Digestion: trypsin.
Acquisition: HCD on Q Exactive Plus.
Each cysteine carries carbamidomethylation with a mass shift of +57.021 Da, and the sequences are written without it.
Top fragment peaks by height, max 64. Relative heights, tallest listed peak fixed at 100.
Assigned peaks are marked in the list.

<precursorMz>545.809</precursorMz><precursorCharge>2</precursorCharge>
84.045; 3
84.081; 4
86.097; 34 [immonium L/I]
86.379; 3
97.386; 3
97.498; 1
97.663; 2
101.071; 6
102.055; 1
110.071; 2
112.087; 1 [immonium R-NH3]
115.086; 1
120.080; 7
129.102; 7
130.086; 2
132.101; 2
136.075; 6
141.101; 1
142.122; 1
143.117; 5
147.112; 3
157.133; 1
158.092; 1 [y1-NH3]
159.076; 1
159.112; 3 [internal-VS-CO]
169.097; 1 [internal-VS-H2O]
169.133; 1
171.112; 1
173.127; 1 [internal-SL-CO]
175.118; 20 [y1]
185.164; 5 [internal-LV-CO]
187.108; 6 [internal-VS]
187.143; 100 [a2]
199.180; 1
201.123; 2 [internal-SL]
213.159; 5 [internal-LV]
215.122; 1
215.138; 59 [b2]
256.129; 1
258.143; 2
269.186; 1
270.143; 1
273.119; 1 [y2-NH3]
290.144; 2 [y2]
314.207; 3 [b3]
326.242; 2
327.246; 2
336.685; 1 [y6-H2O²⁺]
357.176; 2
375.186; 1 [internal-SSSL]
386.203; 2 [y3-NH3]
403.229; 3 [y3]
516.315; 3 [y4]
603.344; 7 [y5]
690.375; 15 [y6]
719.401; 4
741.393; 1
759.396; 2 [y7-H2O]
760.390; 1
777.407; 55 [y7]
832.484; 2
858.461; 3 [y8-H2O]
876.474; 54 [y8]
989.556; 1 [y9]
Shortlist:
1. TLVSSSLIDR: confident, 99%
Modified residues: none; Formula: C46H83N13O17; Monoisotopic mass: 1089.6030 Da; Bonds covered: 9 of 9